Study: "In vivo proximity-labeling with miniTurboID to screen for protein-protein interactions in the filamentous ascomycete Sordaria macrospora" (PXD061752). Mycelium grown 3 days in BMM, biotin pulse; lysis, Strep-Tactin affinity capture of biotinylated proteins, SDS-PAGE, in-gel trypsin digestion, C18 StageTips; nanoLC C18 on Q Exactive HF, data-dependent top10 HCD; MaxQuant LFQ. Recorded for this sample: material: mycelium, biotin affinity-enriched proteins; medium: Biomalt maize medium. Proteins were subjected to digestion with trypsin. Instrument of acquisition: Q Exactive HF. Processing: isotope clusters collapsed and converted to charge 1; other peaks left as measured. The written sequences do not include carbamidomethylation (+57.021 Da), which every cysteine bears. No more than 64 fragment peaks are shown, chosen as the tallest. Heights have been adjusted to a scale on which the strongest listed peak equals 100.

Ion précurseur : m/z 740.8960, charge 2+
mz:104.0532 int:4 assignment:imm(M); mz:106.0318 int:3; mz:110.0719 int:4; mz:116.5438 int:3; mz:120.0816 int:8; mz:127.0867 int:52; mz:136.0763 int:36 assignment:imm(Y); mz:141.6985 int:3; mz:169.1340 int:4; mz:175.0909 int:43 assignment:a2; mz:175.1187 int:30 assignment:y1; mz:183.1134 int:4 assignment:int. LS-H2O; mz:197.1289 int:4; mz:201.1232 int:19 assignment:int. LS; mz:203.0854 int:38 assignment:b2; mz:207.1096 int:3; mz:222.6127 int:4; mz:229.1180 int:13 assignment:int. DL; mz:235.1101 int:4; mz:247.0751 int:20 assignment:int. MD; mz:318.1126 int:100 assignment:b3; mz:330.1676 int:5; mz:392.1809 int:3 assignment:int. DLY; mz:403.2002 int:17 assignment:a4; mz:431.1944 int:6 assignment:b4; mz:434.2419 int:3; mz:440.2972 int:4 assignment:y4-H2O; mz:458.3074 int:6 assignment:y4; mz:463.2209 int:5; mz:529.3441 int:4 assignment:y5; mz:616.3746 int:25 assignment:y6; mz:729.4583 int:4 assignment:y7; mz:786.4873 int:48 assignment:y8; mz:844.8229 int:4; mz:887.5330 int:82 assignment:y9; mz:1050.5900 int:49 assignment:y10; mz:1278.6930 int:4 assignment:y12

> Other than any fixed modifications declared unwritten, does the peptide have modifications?
Nope.

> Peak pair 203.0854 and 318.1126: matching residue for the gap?
Delta = 115.0272; match: aspartate (D) (residue mass 115.0269).

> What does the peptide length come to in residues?
The peptide has 14 residues.

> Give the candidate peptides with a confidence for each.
{"AMDLYTGLSAGLLR": "very strong, 99%"}

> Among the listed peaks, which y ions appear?
y1, y4, y5, y6, y7, y8, y9, y10 and y12.

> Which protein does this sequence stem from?
Mitochondrial 2-oxoglutarate/malate carrier protein (SMACR_12602, A0A8S8ZQB5), residues 98 to 111.

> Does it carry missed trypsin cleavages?
None were missed.

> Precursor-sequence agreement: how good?
m/z calculated: 740.8951. Resulting error: +1.3 ppm.